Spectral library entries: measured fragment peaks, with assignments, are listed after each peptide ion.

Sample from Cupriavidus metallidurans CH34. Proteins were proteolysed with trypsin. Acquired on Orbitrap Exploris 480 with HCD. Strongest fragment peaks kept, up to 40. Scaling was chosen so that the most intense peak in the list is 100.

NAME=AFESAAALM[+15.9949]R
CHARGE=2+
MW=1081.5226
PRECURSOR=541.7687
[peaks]
120.081; I=86.3 "imm F"
120.091; I=6.4
129.102; I=10.5
130.086; I=6.2
133.043; I=6.9
136.076; I=6.0
141.104; I=7.7
143.117; I=6.0
147.113; I=11.7
152.057; I=7.9
171.113; I=5.9
175.118; I=21.8 "y1"
186.124; I=5.7
189.087; I=5.2
191.117; I=100.0 "a2"
199.109; I=6.6
219.113; I=33.7 "b2"
270.107; I=5.0
277.119; I=7.7 "FE internal"
312.168; I=9.5
322.149; I=5.8 "y2"
341.144; I=5.9
431.677; I=5.2
435.239; I=8.8 "y3"
442.276; I=13.9 "y4-CH4SO"
459.246; I=7.3
506.273; I=15.2 "y4"
513.316; I=23.7 "y5-CH4SO"
531.473; I=5.9
577.314; I=19.2 "y5"
584.351; I=19.2 "y6-CH4SO"
648.353; I=16.1 "y6"
658.344; I=10.5
671.384; I=59.9 "y7-CH4SO"
735.385; I=24.2 "y7"
782.422; I=6.8
800.422; I=48.1 "y8-CH4SO"
808.385; I=7.2
857.479; I=6.3
864.424; I=21.9 "y8"
Est. probability: 99%

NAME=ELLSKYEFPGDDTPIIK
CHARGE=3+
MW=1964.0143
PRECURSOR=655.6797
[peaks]
155.082; I=11.7 "PG internal"
159.092; I=20.6
171.113; I=13.2
175.119; I=15.6
183.149; I=11.8 "PI-CO internal"
197.129; I=28.4
211.144; I=22.6 "PI internal"
215.139; I=100.0 "a2"
216.136; I=25.0 "SK internal"
223.156; I=14.2
225.123; I=13.5 "b2-H2O"
243.133; I=36.9 "b2"
251.152; I=11.9
260.197; I=37.4 "y2"
270.107; I=23.4 "PGD internal"
385.134; I=17.1 "PGDD internal"
425.236; I=12.9 "b4-H2O"
468.172; I=16.4
470.334; I=60.2 "y4"
478.257; I=53.7 "y9++"
484.258; I=12.6
486.183; I=12.7 "PGDDT internal"
486.266; I=13.0
571.380; I=25.5 "y5"
604.346; I=18.6
686.408; I=14.2 "y6"
696.319; I=21.7
698.382; I=12.2
712.352; I=11.5
716.389; I=18.2 "b6-H2O"
719.380; I=16.1
722.422; I=13.3
762.398; I=11.3
801.433; I=23.5 "y7"
809.405; I=15.1
845.440; I=21.8 "b7-H2O"
858.458; I=67.8 "y8"
955.509; I=63.8 "y9"
1102.564; I=11.8 "y10"
1103.576; I=15.4 "y10 isotope"
Est. probability: 99%

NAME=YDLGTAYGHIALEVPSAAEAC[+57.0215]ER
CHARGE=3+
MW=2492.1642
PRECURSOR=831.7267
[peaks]
175.119; I=21.5 "y1"
185.092; I=13.4 "PS internal"
191.119; I=10.4
197.129; I=9.5 "VP internal"
213.159; I=6.2
219.114; I=8.5
243.133; I=7.3 "LE internal"
251.102; I=9.9 "a2"
268.165; I=13.4
279.098; I=17.1 "b2"
495.718; I=20.2 "y9++"
535.232; I=16.3 "y4"
542.273; I=8.3
578.269; I=12.7
598.311; I=7.7
646.828; I=7.4
664.273; I=11.5 "y5"
735.310; I=14.6 "y6"
789.365; I=20.9
790.352; I=58.9
806.346; I=16.0 "y7"
884.462; I=7.0
893.375; I=31.4 "y8"
903.441; I=7.6
978.432; I=9.0 "b9"
990.430; I=100.0 "y9"
1013.490; I=8.1
1082.521; I=11.7
1089.506; I=8.9 "y10"
1091.506; I=10.0 "b10"
1105.511; I=6.9
1162.538; I=14.7 "b11"
1163.562; I=9.2
1195.607; I=25.8
1218.534; I=7.6 "y11"
1275.630; I=8.5 "b12"
1301.634; I=9.1
1402.651; I=8.3 "y13"
1404.671; I=25.4 "b13"
1503.729; I=8.0 "b14"
Est. probability: 99%